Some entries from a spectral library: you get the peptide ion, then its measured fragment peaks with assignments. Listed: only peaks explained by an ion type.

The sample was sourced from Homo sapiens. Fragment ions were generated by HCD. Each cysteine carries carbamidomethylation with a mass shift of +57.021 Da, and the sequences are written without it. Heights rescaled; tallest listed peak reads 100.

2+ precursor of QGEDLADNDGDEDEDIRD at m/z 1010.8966
[
x = 186.086, rel = 6, label = b2
x = 290.146, rel = 31, label = y2
x = 298.102, rel = 20, label = b3-NH3
x = 315.130, rel = 10, label = b3
x = 403.229, rel = 79, label = y3
x = 412.146, rel = 23, label = b4-H2O
x = 413.130, rel = 95, label = b4-NH3
x = 430.157, rel = 18, label = b4
x = 518.254, rel = 30, label = y4
x = 526.215, rel = 63, label = b5-NH3
x = 543.239, rel = 7, label = b5
x = 596.269, rel = 6, label = b6-H2O
x = 597.252, rel = 24, label = b6-NH3
x = 629.290, rel = 5, label = y5-H2O
x = 647.298, rel = 25, label = y5
x = 712.280, rel = 8, label = b7-NH3
x = 762.322, rel = 21, label = y6
x = 891.364, rel = 31, label = y7
x = 935.380, rel = 7, label = b17-H2O 2+
x = 940.354, rel = 9, label = b9-H2O
x = 1001.887, rel = 100, label = precursor-H2O 2+
x = 1006.378, rel = 7, label = y8
x = 1063.418, rel = 72, label = y9
x = 1178.438, rel = 29, label = y10
x = 1292.479, rel = 52, label = y11
x = 1407.512, rel = 63, label = y12
x = 1460.530, rel = 7, label = y13-H2O
x = 1478.545, rel = 62, label = y13
x = 1591.606, rel = 15, label = y14
]
Probability: 99%